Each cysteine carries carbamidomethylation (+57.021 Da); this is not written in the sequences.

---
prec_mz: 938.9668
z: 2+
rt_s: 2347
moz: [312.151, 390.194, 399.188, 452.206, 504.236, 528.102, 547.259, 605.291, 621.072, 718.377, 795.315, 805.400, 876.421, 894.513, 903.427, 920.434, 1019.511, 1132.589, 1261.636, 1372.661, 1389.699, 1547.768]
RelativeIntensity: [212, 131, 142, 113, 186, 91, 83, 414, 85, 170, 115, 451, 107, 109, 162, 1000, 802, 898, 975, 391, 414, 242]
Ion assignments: {"y(9)": 920.434, "y(12)": 1261.636, "y(11)": 1132.589, "y(10)": 1019.511, "y(8)": 805.400, "y(6)": 605.291, "y(13)": 1389.699, "y(13)-NH3": 1372.661, "y(15)": 1547.768, "b(3)-H2O": 312.151, "y(5)": 504.236, "y(7)": 718.377, "b(4)-H2O": 399.188, "y(4)": 390.194, "y(9)-NH3 2+": 452.206}
Call: EISSAQELVDSLTNAGDK 0.99
Mods: none; Molecular formula: C77H129N21O33; Theoretical neutral mass: 1875.9062 Da; Intensity explained: 90%; Backbone bonds with an ion: 11 of 17; Measured neutral mass: 1875.919 Da; Stretches of unproven order: E1-S3, S4-A5, A15-K18

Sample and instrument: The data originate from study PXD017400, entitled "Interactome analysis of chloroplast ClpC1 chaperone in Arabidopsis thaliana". Derived from Arabidopsis thaliana. The protein sample was treated with trypsin for digestion. The mass spectrometer used for acquisition was Q Exactive.